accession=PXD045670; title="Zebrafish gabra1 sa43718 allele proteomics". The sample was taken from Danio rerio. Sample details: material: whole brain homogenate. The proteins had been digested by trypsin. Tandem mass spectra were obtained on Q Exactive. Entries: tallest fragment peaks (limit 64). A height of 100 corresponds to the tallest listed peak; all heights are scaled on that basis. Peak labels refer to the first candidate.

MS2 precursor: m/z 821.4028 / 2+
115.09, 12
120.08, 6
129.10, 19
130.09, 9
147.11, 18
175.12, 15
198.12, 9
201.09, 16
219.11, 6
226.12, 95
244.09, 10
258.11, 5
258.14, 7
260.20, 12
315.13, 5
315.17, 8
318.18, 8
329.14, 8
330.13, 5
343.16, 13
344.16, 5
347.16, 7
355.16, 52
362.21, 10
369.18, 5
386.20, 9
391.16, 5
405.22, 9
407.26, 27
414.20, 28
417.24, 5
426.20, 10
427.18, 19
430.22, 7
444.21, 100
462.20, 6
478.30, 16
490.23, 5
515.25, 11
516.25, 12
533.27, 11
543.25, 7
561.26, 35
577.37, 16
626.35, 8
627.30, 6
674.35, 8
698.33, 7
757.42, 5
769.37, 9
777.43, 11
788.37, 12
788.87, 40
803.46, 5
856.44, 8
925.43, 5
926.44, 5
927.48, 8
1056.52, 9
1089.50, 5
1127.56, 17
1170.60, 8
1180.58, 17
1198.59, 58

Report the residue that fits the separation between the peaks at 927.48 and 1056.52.
It works out to 129.04, which fits glutamate (E) (residue mass 129.04).

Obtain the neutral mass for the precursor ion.
Mass (neutral) 1640.791 Da, computed as (m/z − 1.00728) × 2.

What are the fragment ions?
347.16 (y3), 444.21 (y4), 515.25 (y5), 626.35 (b6), 856.44 (b8), 927.48 (b9), 1056.52 (b10), 1127.56 (b11), 1198.59 (b12), 201.09 (y2-H2O), 329.14 (y3-H2O), 330.13 (y3-NH3), 426.20 (y4-H2O), 1180.58 (b12-H2O), 1170.60 (a12), 343.16 (internal-AEAA), 355.16 (internal-PQE), 369.18 (internal-EAAP), 627.30 (internal-PVTEAE)

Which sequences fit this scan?
1. KAETPVTEAEAAPQEA 99%